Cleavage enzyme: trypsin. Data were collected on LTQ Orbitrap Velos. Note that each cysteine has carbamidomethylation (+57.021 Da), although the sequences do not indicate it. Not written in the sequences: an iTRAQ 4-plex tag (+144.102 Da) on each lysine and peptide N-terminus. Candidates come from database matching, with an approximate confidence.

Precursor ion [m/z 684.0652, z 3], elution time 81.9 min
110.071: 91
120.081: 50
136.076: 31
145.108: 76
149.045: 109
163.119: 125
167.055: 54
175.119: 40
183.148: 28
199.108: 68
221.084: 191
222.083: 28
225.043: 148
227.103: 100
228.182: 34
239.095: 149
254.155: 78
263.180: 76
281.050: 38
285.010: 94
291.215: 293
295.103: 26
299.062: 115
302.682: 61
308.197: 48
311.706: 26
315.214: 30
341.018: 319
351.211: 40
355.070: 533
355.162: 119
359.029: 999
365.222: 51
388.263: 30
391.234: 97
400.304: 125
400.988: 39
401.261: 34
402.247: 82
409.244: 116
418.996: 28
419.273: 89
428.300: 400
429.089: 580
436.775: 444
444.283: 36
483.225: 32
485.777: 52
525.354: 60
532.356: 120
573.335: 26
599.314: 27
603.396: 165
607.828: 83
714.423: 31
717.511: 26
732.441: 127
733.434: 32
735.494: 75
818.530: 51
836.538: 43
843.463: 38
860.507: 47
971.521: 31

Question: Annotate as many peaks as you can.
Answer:
m/z 291.215: y1
m/z 419.273: y2
m/z 532.356: y3
m/z 603.396: y4
m/z 732.441: y5
m/z 860.507: y6
m/z 607.828: y9(2+)
m/z 315.214: b2
m/z 428.300: b3
m/z 525.354: b4
m/z 735.494: b6
m/z 836.538: b7
m/z 401.261: y2-H2O
m/z 402.247: y2-NH3
m/z 714.423: y5-H2O
m/z 843.463: y6-NH3
m/z 971.521: y7-NH3
m/z 485.777: y7-H2O(2+)
m/z 599.314: y9-NH3(2+)
m/z 818.530: b7-H2O
m/z 400.304: a3
m/z 308.197: internal LPP
m/z 355.162: internal PEQ
m/z 409.244: internal PPLT

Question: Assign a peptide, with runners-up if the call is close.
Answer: LGLPPLTPEQQEALQK
Match probability: 0.99